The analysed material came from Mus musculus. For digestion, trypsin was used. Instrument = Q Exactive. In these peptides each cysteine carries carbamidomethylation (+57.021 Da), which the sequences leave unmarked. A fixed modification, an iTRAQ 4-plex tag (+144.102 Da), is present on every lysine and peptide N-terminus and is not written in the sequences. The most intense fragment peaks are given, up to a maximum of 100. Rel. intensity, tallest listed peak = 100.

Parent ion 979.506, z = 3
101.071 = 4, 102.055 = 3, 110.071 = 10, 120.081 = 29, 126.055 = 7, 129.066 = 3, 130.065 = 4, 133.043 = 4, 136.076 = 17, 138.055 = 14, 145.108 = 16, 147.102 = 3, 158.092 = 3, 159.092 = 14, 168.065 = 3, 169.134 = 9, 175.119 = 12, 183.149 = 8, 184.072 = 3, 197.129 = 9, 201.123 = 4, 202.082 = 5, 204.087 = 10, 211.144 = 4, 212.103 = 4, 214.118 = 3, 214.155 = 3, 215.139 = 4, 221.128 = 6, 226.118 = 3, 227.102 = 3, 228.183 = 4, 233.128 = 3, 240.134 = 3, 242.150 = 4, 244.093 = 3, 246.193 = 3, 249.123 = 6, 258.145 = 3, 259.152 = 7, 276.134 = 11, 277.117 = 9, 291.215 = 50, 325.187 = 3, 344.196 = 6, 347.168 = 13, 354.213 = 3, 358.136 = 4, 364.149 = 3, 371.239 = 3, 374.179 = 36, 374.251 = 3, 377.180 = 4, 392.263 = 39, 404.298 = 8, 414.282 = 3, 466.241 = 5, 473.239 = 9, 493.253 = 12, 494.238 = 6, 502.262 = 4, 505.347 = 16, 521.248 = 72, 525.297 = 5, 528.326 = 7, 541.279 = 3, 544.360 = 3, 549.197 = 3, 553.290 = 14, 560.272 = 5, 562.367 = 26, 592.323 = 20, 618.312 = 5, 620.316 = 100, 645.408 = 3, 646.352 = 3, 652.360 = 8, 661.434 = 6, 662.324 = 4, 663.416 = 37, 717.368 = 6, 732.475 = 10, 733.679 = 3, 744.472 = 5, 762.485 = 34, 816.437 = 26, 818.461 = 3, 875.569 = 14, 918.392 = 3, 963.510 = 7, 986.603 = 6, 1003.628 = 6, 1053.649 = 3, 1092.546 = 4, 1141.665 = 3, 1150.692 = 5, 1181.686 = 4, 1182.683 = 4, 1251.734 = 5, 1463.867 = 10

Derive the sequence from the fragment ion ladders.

Precursor m/z = 979.506, charge = 3+, neutral mass = 2935.496 Da.

y ions, from the C-terminus, starting at water plus a proton (19.018):
y1 291.215: +272.197 = K(+144.10)
y2 392.263: +101.048 = T
y3 505.347: +113.084 = L/I
y4 562.367: +57.020 = G
y5 663.416: +101.049 = T
y6 762.485: +99.069 = V
y7 875.569: +113.084 = L/I
y8 1003.628: +128.059 = Q
y9 1150.692: +147.064 = F
y10 1251.734: +101.042 = T
Remaining mass between the last y ion and MH+: 1684.77 = residues left unassigned

b series (read from the N-terminus; start 1.007, a proton):
b1 259.152: +258.145 = N with the terminal +144.10
b2 374.179: +115.027 = D
b3 521.248: +147.069 = F
b4 620.316: +99.068 = V
b5 717.368: +97.052 = P
b6 816.437: +99.069 = V
b7 963.510: +147.073 = F
b8 1092.546: +129.036 = E

Joining the ladders at b 1092.546 and y 1251.734: 593.23 = residues left unassigned

Combined: NDFVPVFE(593.23 Da)TFQLVTGLTK. These steps give only the mass of each gap. Mass does not tell L from I, so L stands for either.

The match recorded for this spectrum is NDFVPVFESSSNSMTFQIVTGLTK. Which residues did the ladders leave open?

593.23: SSSNSM, 593.212 by calculation
Total: 2935.488 Da calculated, 2935.496 Da from the precursor.

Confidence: 99%
Marked peaks:
620.316,b4
521.248,b3
291.215,y1
392.263,y2
663.416,y5
374.179,b2
762.485,y6
120.081,imm(F)
562.367,y4
816.437,b6
592.323,a4
145.108,tag ion
505.347,y3
875.569,y7
493.253,a3
276.134,int. FQ
277.117,int. FE
473.239,int. PVFE
197.129,int. VP
169.134,int. VP-28
259.152,b1
963.510,b7
221.128,int. TF-28
249.123,int. TF
717.368,b5
986.603,y8-17
1003.628,y8
344.196,int. FVP
1150.692,y9
560.272,int. PVFES
1251.734,y10
744.472,y6-18
202.082,int. SN
377.180,int. TFQ
201.123,int. VT
1092.546,b8
101.071,imm(Q)
242.150,int. QI
215.139,int. LT
544.360,y4-18
214.155,int. QI-28
102.055,imm(E)
364.149,int. FES
374.251,y2-18
645.408,y5-18
258.145,int. VTG
184.072,int. SN-18
240.134,int. VTG-18